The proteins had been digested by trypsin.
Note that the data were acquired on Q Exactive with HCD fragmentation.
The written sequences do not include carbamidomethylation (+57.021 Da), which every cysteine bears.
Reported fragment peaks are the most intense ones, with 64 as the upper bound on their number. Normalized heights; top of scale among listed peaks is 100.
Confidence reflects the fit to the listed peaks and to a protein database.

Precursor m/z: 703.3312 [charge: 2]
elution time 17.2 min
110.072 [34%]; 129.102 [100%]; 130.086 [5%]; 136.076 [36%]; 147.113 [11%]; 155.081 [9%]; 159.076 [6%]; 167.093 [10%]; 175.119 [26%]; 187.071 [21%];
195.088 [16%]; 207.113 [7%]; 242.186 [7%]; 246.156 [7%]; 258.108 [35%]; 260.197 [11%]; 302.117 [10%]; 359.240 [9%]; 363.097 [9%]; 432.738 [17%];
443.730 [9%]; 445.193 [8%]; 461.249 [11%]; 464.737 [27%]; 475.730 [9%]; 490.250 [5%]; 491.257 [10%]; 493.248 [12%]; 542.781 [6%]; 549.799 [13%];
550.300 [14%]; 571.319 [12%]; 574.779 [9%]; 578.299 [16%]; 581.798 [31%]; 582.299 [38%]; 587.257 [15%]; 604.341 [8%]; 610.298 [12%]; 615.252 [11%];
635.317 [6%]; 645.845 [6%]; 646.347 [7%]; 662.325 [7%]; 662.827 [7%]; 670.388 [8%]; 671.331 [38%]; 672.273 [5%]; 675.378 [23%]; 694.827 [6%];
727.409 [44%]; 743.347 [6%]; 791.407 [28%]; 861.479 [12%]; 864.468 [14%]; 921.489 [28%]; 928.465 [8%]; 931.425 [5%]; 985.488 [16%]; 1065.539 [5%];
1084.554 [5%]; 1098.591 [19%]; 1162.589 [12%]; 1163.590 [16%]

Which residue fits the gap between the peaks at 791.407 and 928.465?
The gap equals 137.058 and corresponds to histidine (H), which has a residue mass of 137.059.

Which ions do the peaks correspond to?
y1 175.119
y2 246.156
y3 359.240
y5 635.317
y7 791.407
y8 928.465
y8 2+ 464.737
y9 985.488
y9 2+ 493.248
y10 2+ 574.779
y11 2+ 610.298
b2 187.071
b3 258.108
b6 615.252
b7 672.273
y5-CH4SO 571.319
y6-CH4SO 670.388
y7-CH4SO 727.409
y8-CH4SO 864.468
y8-CH4SO 2+ 432.738
y9-CH4SO 921.489
y9-CH4SO 2+ 461.249
y10-CH4SO 1084.554
y10-CH4SO 2+ 542.781
y11-CH4SO 2+ 578.299
a2 159.076
a6 587.257
p-CH4SO 2+ 671.331
immonium H 110.072
immonium Y 136.076

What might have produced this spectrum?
{"ADAYGHGVM[Oxidation]EIAR": "very high, 99%"}

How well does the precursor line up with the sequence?
The calculated m/z equals 703.3301; accordingly, the error equals +1.6 ppm.

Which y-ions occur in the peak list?
y1, y2, y3, y5, y7, y8, y9, y10 and y11.